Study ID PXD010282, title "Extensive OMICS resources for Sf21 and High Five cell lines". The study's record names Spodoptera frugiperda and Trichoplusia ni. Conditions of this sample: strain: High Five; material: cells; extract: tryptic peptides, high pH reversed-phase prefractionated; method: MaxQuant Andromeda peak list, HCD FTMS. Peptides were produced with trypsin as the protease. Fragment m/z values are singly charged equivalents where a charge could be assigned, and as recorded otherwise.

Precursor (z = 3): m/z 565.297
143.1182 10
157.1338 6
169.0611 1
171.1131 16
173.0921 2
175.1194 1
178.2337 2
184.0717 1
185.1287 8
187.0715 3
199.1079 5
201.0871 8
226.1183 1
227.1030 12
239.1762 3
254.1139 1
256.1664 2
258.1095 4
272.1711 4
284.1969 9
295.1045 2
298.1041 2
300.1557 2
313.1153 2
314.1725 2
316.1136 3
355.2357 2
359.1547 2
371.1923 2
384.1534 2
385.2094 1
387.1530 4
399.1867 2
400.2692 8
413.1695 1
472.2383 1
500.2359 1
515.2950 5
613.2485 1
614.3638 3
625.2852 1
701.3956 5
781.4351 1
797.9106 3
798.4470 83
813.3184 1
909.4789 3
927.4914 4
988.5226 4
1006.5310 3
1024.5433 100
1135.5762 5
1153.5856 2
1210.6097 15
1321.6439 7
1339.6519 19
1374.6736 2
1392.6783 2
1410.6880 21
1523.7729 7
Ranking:
#1 VALAEGEPEPSVDKPR 0.99
Formula: C73H120N20O26
Calculated mass: 1692.8683 Da
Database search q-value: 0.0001
From protein: Charged multivesicular body protein 7 isoform X1 (LOC113492259, A0A7E5VB27)
Position in protein: 454-469
Taxon: Trichoplusia ni
Fragment ions:
- y9, 1024.5433
- y7, 798.4470
- y13, 1410.6880
- y12, 1339.6519
- b2, 171.1131
- y11, 1210.6097
- internal-EP, 227.1030
- a2, 143.1182
- b3, 284.1969
- internal-AL, 185.1287
- internal-AE, 201.0871
- y3, 400.2692
- y12-H2O, 1321.6439
- y14, 1523.7729
- internal-AL-CO, 157.1338
- y6, 701.3956
- internal-EP-CO, 199.1079
- y10-H2O, 1135.5762
- y4, 515.2950
- y8, 927.4914
- internal-AEG, 258.1095
- internal-AEGE, 387.1530
- y2, 272.1711
- internal-EG, 187.0715
- y15 2+, 797.9106
- y9-H2O, 1006.5310
- y8-H2O, 909.4789
- y5, 614.3638
- internal-EGE, 316.1136
- internal-AE-CO, 173.0921
- internal-LAEG, 371.1923
- internal-ALA, 256.1664
- b4, 355.2357
- internal-PSVD, 399.1867
- y10, 1153.5856
- internal-EGE-H2O, 298.1041
- internal-LAE, 314.1725
- y13-H2O, 1392.6783
- internal-ALAE, 385.2094
- internal-EGEP, 413.1695
- y1, 175.1194
- internal-EG-H2O, 169.0611
- internal-PEPSVD, 625.2852